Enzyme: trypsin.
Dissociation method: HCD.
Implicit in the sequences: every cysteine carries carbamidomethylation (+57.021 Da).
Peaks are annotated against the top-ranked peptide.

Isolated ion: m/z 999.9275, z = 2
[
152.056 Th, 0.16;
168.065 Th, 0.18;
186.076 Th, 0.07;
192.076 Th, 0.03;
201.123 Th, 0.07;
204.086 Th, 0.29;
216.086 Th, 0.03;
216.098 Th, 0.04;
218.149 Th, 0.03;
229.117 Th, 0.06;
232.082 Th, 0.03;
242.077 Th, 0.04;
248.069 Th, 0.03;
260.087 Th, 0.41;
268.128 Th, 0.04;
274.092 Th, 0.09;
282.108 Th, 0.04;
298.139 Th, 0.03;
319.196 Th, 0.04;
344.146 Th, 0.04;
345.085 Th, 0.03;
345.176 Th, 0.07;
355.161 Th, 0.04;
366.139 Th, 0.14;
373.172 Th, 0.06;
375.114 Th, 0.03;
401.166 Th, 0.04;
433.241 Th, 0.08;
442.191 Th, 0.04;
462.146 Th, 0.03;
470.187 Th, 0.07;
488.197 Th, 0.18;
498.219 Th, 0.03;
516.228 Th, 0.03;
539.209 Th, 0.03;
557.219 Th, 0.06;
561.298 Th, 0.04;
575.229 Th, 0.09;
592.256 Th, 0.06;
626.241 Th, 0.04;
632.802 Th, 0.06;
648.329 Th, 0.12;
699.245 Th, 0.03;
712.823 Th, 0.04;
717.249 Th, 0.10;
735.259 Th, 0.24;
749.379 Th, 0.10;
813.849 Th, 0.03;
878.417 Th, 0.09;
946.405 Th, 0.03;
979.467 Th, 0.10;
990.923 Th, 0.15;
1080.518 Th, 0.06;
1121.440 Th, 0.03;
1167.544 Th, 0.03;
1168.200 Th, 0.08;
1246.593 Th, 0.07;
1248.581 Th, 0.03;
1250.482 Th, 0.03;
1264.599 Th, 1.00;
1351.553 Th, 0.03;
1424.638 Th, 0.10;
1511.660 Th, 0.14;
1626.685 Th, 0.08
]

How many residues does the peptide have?
Peptide length = 19 residues.

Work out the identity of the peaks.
[(201.123, "y2-NH3"), (216.098, "SQ internal"), (218.149, "y2"), (229.117, "DL internal"), (242.077, "b3-H2O"), (248.069, "SC internal"), (260.087, "b3"), (319.196, "y3"), (344.146, "DLD internal"), (345.176, "a4"), (355.161, "b4-H2O"), (373.172, "b4"), (401.166, "GDLD internal"), (433.241, "y4"), (470.187, "b5-H2O"), (488.197, "b5"), (516.228, "PSTTE internal"), (557.219, "b6-H2O"), (561.298, "y5"), (575.229, "b6"), (632.802, "y12^2"), (648.329, "y6"), (712.823, "y13^2"), (717.249, "b7-H2O"), (735.259, "b7"), (749.379, "y7"), (813.849, "y15^2"), (878.417, "y8"), (979.467, "y9"), (990.923, "precursor-H2O^2"), (1080.518, "y10"), (1121.440, "b11"), (1167.544, "y11"), (1246.593, "y12-H2O"), (1250.482, "b12"), (1264.599, "y12"), (1424.638, "y13"), (1511.660, "y14"), (1626.685, "y15")]

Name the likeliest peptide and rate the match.
SGDLDSCPSTTETSQNTAK (prob. 0.99)

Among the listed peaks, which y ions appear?
y2, y3, y4, y5, y6, y7, y8, y9, y10, y11, y12, y13, y14 and y15.

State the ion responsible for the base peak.
The peak at m/z 1264.599 is y12: the last 12 residues (PSTTETSQNTAK), charge 1+.

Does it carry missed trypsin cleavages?
Zero.

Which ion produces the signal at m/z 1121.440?
m/z 1121.440 = b11; the first 11 residues (SGDLDSCPSTT), charge 1+.